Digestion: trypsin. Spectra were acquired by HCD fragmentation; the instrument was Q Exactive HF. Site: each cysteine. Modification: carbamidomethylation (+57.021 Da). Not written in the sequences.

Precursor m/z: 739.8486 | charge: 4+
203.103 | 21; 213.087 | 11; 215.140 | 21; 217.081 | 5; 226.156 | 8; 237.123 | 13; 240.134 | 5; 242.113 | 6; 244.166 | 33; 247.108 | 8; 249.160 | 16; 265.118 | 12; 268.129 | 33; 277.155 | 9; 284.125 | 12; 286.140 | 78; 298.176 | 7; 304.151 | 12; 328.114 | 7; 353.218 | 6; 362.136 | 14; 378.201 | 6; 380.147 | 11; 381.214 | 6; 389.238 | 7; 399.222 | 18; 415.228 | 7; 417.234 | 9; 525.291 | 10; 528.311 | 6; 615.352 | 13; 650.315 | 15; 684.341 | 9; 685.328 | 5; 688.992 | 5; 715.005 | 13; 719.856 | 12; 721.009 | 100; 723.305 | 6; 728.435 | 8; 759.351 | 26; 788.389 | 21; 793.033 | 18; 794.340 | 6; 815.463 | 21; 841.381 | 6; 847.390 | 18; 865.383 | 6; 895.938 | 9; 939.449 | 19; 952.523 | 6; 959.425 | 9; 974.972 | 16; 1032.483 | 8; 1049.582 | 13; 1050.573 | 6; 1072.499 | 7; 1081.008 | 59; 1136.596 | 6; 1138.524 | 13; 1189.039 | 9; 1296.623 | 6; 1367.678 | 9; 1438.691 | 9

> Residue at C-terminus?
Lysine, written K.

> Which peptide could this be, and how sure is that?
TTTLYTDPDASSQHAACSPHSLSLGNPK, probability 0.99

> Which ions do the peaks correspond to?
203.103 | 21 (b2); 213.087 | 11 (int(DP)); 215.140 | 21 (int(TL)); 217.081 | 5 (int(TD)); 226.156 | 8 (y2-H2O); 237.123 | 13 (int(YT-CO)); 240.134 | 5 (unknown); 242.113 | 6 (unknown); 244.166 | 33 (y2); 247.108 | 8 (int(YT-H2O)); 249.160 | 16 (int(LY-CO)); 265.118 | 12 (int(YT)); 268.129 | 33 (unknown); 277.155 | 9 (int(LY)); 284.125 | 12 (int(PDA)); 286.140 | 78 (b3-H2O); 298.176 | 7 (unknown); 304.151 | 12 (b3); 328.114 | 7 (int(DPD)); 353.218 | 6 (unknown); 362.136 | 14 (int(YTD-H2O)); 378.201 | 6 (int(TLY)); 380.147 | 11 (int(YTD)); 381.214 | 6 (unknown); 389.238 | 7 (a4); 399.222 | 18 (b4-H2O); 415.228 | 7 (y4); 417.234 | 9 (b4); 525.291 | 10 (y10²⁺); 528.311 | 6 (y5); 615.352 | 13 (y6); 650.315 | 15 (y19³⁺); 684.341 | 9 (y13²⁺); 685.328 | 5 (unknown); 688.992 | 5 (unknown); 715.005 | 13 (unknown); 719.856 | 12 (y14²⁺); 721.009 | 100 (y21³⁺); 723.305 | 6 (unknown); 728.435 | 8 (y7); 759.351 | 26 (y22³⁺); 788.389 | 21 (y15²⁺); 793.033 | 18 (y23³⁺); 794.340 | 6 (unknown); 815.463 | 21 (y8); 841.381 | 6 (unknown); 847.390 | 18 (y24³⁺); 865.383 | 6 (unknown); 895.938 | 9 (y17²⁺); 939.449 | 19 (y18²⁺); 952.523 | 6 (y9); 959.425 | 9 (unknown); 974.972 | 16 (y19²⁺); 1032.483 | 8 (y20²⁺); 1049.582 | 13 (y10); 1050.573 | 6 (unknown); 1072.499 | 7 (y21-NH3²⁺); 1081.008 | 59 (y21²⁺); 1136.596 | 6 (unknown); 1138.524 | 13 (y22²⁺); 1189.039 | 9 (y23²⁺); 1296.623 | 6 (unknown); 1367.678 | 9 (y13); 1438.691 | 9 (unknown)